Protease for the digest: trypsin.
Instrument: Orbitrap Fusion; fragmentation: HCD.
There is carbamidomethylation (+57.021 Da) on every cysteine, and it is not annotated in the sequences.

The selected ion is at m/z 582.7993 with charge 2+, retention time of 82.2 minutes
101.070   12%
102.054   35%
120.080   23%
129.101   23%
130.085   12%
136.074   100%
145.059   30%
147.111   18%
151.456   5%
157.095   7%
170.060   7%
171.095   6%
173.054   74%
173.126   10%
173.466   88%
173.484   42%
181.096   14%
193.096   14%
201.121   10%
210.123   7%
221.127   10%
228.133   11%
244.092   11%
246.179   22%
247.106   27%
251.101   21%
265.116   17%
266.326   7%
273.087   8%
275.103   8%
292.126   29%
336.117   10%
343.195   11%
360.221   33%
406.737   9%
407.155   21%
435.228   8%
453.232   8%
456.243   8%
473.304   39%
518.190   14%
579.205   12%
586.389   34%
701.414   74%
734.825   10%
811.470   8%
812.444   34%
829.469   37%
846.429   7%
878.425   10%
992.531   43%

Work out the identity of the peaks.
- imm Y, 136.074
- y6, 701.414
- b1, 173.054
- y8, 992.531
- y4, 473.304
- y7, 829.469
- imm E, 102.054
- y5, 586.389
- y7-NH3, 812.444
- y3, 360.221
- a1, 145.059
- int(YQ), 292.126
- y1-H2O, 129.101
- y2, 246.179
- int(YQD), 407.155
- y1, 147.111
- y1-NH3, 130.085
- imm Q, 101.070
- b4, 579.205
- y3-NH3, 343.195
- int(LN), 228.133
- int(QD), 244.092
- b2, 336.117
- y7-H2O, 811.470
- int(DLLN), 456.243

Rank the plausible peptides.
[+43.0058]-EYQDLLNVK (high, 90%)

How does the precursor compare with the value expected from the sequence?
Error in ppm: +1.5 (calculated m/z 582.7984).

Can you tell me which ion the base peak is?
m/z 136.074 corresponds to imm Y, i.e. the immonium ion of tyrosine.